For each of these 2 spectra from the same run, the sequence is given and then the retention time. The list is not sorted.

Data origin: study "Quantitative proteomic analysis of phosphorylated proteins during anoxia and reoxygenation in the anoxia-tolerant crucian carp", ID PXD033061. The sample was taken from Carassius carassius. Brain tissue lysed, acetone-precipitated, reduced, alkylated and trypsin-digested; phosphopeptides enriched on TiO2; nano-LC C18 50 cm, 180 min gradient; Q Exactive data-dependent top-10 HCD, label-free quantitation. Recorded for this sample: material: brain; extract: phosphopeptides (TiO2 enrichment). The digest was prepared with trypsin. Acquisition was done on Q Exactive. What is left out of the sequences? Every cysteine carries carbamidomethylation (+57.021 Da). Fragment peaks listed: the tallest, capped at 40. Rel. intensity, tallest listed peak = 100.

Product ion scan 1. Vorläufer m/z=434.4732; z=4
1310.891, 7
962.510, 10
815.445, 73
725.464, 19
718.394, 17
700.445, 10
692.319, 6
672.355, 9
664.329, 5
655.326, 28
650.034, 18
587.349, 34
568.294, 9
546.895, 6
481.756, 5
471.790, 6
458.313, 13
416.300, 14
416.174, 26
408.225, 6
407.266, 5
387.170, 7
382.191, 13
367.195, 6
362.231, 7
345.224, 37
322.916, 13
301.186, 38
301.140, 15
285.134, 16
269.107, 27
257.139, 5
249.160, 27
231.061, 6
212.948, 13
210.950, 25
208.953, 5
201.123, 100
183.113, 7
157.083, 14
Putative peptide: DLYLMHFPMGTKPGK (confidence 99%)
Explained peaks:
201.123  a2
257.139  internal HF-CO
269.107  internal MH
285.134  internal HF
301.186  y3
367.195  y10+++
382.191  internal LMH
387.170  internal PMGT
408.225  y8++
416.174  internal MHF
481.756  y9++
587.349  y6
672.355  y12++
718.394  y7
815.445  y8
962.510  y9
RT (min): 91.8

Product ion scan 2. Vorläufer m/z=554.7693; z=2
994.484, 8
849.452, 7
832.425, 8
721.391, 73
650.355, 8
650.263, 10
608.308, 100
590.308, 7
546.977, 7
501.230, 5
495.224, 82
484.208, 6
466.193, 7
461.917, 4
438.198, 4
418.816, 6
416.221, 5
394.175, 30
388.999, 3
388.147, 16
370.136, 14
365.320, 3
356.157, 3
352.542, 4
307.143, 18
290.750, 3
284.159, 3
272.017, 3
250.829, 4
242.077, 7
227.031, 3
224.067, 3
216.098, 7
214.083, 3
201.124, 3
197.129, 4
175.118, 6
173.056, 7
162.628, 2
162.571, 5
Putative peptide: N(+0.98)GSQILTSCK (confidence 95%)
Explained peaks:
173.056  b2
216.098  internal SQ
242.077  b3-H2O
307.143  y2
370.136  b4-H2O
388.147  b4
394.175  y3
416.221  y7-H2O++
484.208  b5-NH3
495.224  y4
501.230  b5
608.308  y5
721.391  y6
832.425  y7-NH3
849.452  y7
RT (min): 38.6